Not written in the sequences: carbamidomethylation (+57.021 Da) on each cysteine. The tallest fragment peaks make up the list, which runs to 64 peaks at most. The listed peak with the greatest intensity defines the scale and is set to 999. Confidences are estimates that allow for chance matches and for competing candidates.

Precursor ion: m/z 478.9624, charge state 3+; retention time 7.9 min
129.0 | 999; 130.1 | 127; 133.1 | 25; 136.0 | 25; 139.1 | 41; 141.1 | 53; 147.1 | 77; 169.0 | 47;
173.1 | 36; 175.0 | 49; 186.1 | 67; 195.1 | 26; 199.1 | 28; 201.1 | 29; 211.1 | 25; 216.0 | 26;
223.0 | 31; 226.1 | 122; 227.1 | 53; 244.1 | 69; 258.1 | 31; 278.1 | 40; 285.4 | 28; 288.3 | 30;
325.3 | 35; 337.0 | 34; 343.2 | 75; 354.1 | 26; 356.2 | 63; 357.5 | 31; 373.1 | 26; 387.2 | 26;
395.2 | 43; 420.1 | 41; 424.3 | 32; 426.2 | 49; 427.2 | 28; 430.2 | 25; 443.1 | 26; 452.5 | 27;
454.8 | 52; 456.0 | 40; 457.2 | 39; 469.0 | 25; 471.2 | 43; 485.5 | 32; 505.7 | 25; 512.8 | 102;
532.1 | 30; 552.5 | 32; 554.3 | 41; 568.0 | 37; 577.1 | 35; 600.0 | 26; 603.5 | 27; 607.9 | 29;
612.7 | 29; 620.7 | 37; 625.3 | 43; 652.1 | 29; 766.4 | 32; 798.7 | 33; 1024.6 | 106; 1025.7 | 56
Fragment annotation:
147.1 → y1 +K
343.2 → y3 +PV
1024.6 → y9
512.8 → y9^2
186.1 → b2 +GK
766.4 → b7
129.0 → y1-H2O
325.3 → y3-H2O
1025.7 → y9 iso1
What it could be: {"GKPKPEEVVKPVK": 0.98}
Theoretical neutral mass: 1433.8606 Da
Matched intensity: 42%
Cleavages seen: 5 of 12
Residues whose order the peaks leave open: G1-K2, P3-K4, P5-E7, V8-K10, P11-V12

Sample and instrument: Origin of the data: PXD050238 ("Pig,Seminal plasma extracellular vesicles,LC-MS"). Species of origin: Sus scrofa domesticus. Sample details: strain: Yorkshire; material: seminal plasma extracellular vesicles; extract: ultracentrifugation-isolated vesicles, urea lysis, FASP trypsin digest. Digested with trypsin. Note that the data were acquired on Orbitrap Fusion with HCD fragmentation. Low-resolution MS/MS; allow 0.5 m/z on fragment masses.